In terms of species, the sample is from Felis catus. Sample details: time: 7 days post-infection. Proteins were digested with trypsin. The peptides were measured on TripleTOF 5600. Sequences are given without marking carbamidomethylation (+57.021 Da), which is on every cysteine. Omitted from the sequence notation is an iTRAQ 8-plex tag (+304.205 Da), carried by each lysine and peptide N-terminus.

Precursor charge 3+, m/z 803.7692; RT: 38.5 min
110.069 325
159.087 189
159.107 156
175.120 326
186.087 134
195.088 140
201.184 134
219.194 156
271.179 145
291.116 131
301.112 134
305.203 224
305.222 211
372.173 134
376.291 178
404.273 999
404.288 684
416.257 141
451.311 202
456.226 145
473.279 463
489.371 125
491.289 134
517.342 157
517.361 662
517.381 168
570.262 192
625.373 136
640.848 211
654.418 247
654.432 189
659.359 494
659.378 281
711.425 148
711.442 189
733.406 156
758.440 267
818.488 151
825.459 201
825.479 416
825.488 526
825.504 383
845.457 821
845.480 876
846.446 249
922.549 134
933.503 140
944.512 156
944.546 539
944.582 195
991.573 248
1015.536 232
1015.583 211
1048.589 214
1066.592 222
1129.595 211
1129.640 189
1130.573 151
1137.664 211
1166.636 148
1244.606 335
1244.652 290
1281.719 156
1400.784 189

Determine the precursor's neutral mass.
Using (m/z − 1.00728) × 3, the mass is 2408.286 Da.

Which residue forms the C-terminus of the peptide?
That is arginine (R).

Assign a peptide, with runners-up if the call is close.
VIHGNPSGVDNAVSVWGGALR, 0.99

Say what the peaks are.
110.069 [immonium H], 175.120 [y1], 186.087 [NA internal], 195.088 [HG internal], 271.179 [y2-NH3], 301.112 [DNA internal], 376.291 [a1], 404.288 [b1], 416.257 [y4], 473.279 [y5], 489.371 [a2], 517.361 [b2], 640.848 [b10^2+], 654.418 [b3], 659.359 [y6], 711.442 [b4], 758.440 [y7], 825.488 [b5], 845.457 [y8], 922.549 [b6], 944.546 [y9], 991.573 [b7-H2O], 1015.583 [y10], 1048.589 [b8-H2O], 1066.592 [b8], 1129.595 [y11], 1244.652 [y12]

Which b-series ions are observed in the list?
b1, b2, b3, b4, b5, b6, b8 and b10.

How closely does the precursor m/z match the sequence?
The calculated m/z comes out at 803.7695, for an error of -0.4 ppm.

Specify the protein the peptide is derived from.
Mevalonate kinase (MVK, A0ABI8AH05), residues 190 to 210.